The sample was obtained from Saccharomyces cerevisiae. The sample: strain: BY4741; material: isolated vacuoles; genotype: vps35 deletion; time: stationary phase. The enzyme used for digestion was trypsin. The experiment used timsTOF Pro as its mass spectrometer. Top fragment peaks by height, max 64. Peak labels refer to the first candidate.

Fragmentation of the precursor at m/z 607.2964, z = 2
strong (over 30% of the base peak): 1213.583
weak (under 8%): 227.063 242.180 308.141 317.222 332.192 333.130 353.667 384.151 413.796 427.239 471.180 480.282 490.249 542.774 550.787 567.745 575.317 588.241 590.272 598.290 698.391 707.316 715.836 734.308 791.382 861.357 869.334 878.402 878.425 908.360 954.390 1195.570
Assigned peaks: y3 = 317.222, y4 = 480.282, y6 = 698.391, y9^2 = 542.774, b6 = 734.308, b8 = 954.390, b2-18 = 227.063, b3-17 = 384.151, parent-18^2 = 598.290, parent = 1213.583
Peptide matches:
1. EDRDAFYGLK, 0.90
Chemical formula: C54H80N14O18
Calculated monoisotopic mass: 1212.5775 Da
Share of listed intensity explained: 76%
Bonds covered: 5 of 9
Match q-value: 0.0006
Taxon: Saccharomyces cerevisiae
Residues whose order the peaks leave open: D2-D4, A5-F6, L9-K10